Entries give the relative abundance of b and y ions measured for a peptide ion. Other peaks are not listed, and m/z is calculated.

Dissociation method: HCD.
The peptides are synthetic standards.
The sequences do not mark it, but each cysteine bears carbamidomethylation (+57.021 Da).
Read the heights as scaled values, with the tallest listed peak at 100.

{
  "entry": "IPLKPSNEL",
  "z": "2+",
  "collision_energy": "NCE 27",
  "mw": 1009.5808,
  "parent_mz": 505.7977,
  "data": [[132.102,5,"y1"],[211.144,7,"b2"],[261.145,1,"y2"],[440.250,12,"b8++"],[449.256,100,"y8++"],[452.323,2,"b4"],[559.272,12,"y5"],[687.367,9,"y6"],[750.451,2,"b7"],[800.451,14,"y7"],[879.493,7,"b8"],[897.504,24,"y8"]]
}

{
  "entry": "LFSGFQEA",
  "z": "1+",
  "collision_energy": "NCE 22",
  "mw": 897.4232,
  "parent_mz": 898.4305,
  "data": [[261.160,3,"b2"],[347.156,51,"y3"],[348.192,3,"b3"],[405.213,10,"b4"],[494.225,14,"y4"],[551.246,13,"y5"],[552.282,29,"b5"],[638.278,73,"y6"],[680.340,79,"b6"],[785.346,8,"y7"],[809.383,100,"b7"]]
}

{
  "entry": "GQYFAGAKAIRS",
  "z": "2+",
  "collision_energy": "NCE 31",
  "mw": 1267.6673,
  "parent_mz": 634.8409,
  "data": [[186.087,100,"b2"],[262.151,6,"y2"],[349.151,58,"b3"],[351.716,5,"y7++"],[375.235,7,"y3"],[387.235,21,"y8++"],[446.272,24,"y4"],[460.769,59,"y9++"],[496.219,9,"b4"],[542.301,80,"y10++"],[567.256,6,"b5"],[574.367,21,"y5"],[582.320,7,"b11++"],[606.330,9,"y11++"],[624.278,3,"b6"],[645.404,15,"y6"],[695.315,3,"b7"],[702.426,90,"y7"],[773.463,96,"y8"],[920.531,67,"y9"],[1083.595,54,"y10"]]
}

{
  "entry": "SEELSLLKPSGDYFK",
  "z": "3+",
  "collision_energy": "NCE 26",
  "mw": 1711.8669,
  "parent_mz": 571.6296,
  "data": [[147.113,4,"y1"],[217.082,59,"b2"],[294.181,3,"y2"],[346.124,23,"b3"],[407.193,11,"y7++"],[457.245,6,"y3"],[459.209,4,"b4"],[471.240,11,"y8++"],[527.782,6,"y9++"],[546.241,2,"b5"],[571.309,1,"b11++"],[584.324,10,"y10++"],[627.840,51,"y11++"],[629.293,1,"y5"],[659.325,2,"b6"],[684.382,36,"y12++"],[716.325,2,"y6"],[748.903,100,"y13++"],[813.378,35,"y7"],[941.473,5,"y8"],[1054.557,3,"y9"]]
}

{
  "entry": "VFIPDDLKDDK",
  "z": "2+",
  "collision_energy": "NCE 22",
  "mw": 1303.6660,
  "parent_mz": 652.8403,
  "data": [[147.113,2,"y1"],[247.144,65,"b2"],[262.140,8,"y2"],[360.228,23,"b3"],[473.230,17,"y8++"],[529.772,29,"y9++"],[603.306,6,"y10++"],[618.346,2,"y5"],[733.373,2,"y6"],[848.400,2,"y7"],[945.452,100,"y8"],[1043.541,6,"b9"],[1058.536,12,"y9"],[1158.568,2,"b10"]]
}

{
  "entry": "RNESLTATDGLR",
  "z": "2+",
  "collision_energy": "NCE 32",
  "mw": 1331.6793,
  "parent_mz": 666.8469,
  "data": [[175.119,25,"y1"],[345.224,100,"y3"],[400.194,12,"b3"],[933.500,12,"y9"],[988.469,62,"b9"],[1045.491,12,"b10"],[1158.575,6,"b11"],[1176.585,12,"y11"]]
}

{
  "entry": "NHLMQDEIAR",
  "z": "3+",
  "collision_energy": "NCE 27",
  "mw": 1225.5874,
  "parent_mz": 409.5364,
  "data": [[175.119,38,"y1"],[246.156,78,"y2"],[252.109,50,"b2"],[359.240,86,"y3"],[365.193,100,"b3"],[431.708,4,"y7++"],[488.283,42,"y4"],[496.234,48,"b4"],[603.310,65,"y5"],[624.292,8,"b5"],[731.368,4,"y6"],[739.319,13,"b6"],[868.362,9,"b7"]]
}

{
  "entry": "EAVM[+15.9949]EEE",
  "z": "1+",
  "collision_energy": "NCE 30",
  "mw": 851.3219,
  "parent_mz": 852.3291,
  "data": [[148.060,28,"y1"],[201.087,25,"b2"],[300.155,80,"b3"],[447.191,55,"b4"],[553.181,100,"y4"],[576.233,27,"b5"],[652.249,27,"y5"]]
}

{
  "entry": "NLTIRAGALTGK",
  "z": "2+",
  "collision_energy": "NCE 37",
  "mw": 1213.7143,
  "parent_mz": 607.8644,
  "data": [[147.113,68,"y1"],[204.134,100,"y2"],[228.134,29,"b2"],[305.182,69,"y3"],[329.182,7,"b3"],[418.266,7,"y4"],[494.301,22,"y10++"],[550.843,7,"y11++"],[617.362,5,"y7"],[726.426,7,"b7"],[773.463,9,"y8"],[797.463,68,"b8"],[886.547,23,"y9"],[910.547,67,"b9"],[987.595,80,"y10"],[1011.595,24,"b10"],[1068.616,21,"b11"]]
}

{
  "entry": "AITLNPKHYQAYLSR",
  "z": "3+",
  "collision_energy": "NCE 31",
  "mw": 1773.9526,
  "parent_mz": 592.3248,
  "data": [[175.119,38,"y1"],[185.128,35,"b2"],[262.151,8,"y2"],[286.176,16,"b3"],[519.262,22,"y8++"],[538.298,13,"y4"],[583.309,27,"y9++"],[583.819,29,"b10++"],[609.336,19,"y5"],[631.836,72,"y10++"],[688.857,46,"y11++"],[737.394,20,"y6"],[745.399,24,"y12++"],[757.412,22,"b13++"],[795.923,100,"y13++"],[900.457,25,"y7"],[1037.516,25,"y8"],[1262.664,8,"y10"]]
}